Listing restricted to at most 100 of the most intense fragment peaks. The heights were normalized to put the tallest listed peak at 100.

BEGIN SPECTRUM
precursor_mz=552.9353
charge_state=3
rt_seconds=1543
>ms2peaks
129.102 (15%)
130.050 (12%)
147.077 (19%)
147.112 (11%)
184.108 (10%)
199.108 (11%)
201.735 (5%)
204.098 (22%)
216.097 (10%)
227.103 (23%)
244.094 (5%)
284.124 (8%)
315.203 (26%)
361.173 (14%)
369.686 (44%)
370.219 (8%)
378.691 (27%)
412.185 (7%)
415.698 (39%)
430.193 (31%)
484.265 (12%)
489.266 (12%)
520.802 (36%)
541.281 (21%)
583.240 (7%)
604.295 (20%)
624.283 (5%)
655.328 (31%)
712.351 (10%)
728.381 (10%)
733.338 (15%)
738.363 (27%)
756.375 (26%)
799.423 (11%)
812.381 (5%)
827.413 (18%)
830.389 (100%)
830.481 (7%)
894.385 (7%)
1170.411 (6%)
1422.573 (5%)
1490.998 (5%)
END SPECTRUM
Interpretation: RVNNGNTAPEDSSPAK - 99%
Chemical formula: C66H109N23O27; Precursor mass error: -1.4 ppm; Matched intensity: 70%; Backbone bonds with an ion: 11 of 15; Stretches of unproven order: R1-N3, P14-A15
Assigned peaks:
| m/z | ion |
|---|---|
| 129.102 | y1-H2O |
| 147.112 | y1 |
| 199.108 | int PE-CO |
| 216.097 | int NT |
| 227.103 | int PE |
| 315.203 | y3 |
| 369.686 | b7-H2O^2+ |
| 370.219 | b3 |
| 378.691 | b7^2+ |
| 415.698 | y8^2+ |
| 484.265 | b4 |
| 489.266 | y5 |
| 541.281 | b5 |
| 604.295 | y6 |
| 655.328 | b6 |
| 728.381 | a7 |
| 733.338 | y7 |
| 738.363 | b7-H2O |
| 756.375 | b7 |
| 799.423 | a8 |
| 812.381 | y8-H2O |
| 827.413 | b8 |
| 830.389 | y8 |

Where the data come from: Taxonomy: Homo sapiens. The sample: strain: MDA-MB-231; material: cell lysate; extract: RNA pull-down with biotinylated antisense probe, on-bead tryptic digest. Proteins were digested with trypsin. Spectra were recorded on Orbitrap Exploris 480 using HCD fragmentation.